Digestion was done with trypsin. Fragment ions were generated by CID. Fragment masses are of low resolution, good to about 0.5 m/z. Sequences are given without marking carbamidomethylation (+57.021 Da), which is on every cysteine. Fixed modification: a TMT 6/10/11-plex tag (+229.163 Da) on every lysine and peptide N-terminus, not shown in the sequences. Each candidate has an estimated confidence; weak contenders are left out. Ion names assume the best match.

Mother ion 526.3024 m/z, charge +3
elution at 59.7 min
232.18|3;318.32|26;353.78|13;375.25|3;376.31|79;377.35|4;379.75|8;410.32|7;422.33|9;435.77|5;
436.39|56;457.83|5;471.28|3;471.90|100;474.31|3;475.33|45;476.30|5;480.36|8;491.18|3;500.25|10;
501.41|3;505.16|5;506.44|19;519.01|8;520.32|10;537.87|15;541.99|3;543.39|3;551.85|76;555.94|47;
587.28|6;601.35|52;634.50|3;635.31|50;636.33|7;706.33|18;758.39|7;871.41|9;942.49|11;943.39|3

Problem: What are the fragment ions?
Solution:
y_3++: 318.32
y_4++: 353.78
y_1: 376.31
y_1 isotope: 377.35
b_4++: 379.75
y_5++: 410.32
b_5++: 436.39
b_6++: 471.90
y_2: 475.33
y_2 isotope: 476.30
precursor-H2O+++: 520.32
b_7++: 551.85
y_7++: 555.94
a_3 or b_8++: 601.35
y_3: 635.31
y_3 isotope: 636.33
y_4: 706.33
b_4: 758.39
b_5: 871.41
b_6: 942.49
b_6 isotope: 943.39

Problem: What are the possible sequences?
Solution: HVYEIACVK (confident)

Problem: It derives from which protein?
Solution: Large ribosomal subunit protein uL11m (Mrpl11, Q9CQF0), residues 116 to 124.

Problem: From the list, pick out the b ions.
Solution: b4, b5, b6 and b7.